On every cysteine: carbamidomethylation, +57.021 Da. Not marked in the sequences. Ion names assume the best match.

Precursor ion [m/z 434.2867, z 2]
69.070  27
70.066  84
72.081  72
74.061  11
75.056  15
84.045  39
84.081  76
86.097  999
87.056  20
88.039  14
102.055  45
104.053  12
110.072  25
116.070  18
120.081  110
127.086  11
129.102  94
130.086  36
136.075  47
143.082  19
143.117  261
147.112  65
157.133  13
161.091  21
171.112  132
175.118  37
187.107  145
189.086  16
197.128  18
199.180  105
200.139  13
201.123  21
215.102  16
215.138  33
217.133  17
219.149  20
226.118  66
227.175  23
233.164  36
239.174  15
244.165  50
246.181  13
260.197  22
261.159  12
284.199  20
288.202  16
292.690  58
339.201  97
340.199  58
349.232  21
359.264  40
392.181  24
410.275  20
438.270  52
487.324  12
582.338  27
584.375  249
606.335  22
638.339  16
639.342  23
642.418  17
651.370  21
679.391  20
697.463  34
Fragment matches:
147.11	y1 +K
246.18	y2 +V
359.26	y3 +L
487.32	y4 +Q
244.17	y4^2
584.38	y5 +P
292.69	y5^2
697.46	y6 +I
349.23	y6^2
171.11	b2 +GI
284.20	b3 +I
129.10	y1-H2O
130.09	y1-NH3
143.12	a2
199.18	internal-II-CO
226.12	internal-PQ
227.18	internal-II
339.20	internal-IPQ
438.27	internal-PQLV
70.07	Imm-P
72.08	Imm-V
84.05	Imm-Q-NH3
84.08	Imm-K-NH3
86.10	Imm-L/I
Peptide candidates:
* GIIPQLVK: 0.99
Chemical formula: C41H74N10O10
Theoretical neutral mass: 866.5589 Da
Precursor mass error: -0.1 ppm
Share of listed intensity explained: 71%
Bond coverage: 6 of 7
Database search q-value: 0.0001
Protein: L-lactate dehydrogenase (100118743, A0A7M7G2H1)
Position in protein: 119-126
Taxon: Nasonia vitripennis
Neutral mass: 866.559 Da

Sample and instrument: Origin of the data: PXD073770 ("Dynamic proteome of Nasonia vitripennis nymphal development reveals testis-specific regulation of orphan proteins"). Taxonomy: Nasonia vitripennis. Proteins were cut into peptides with trypsin. Instrument used: Q Exactive HF.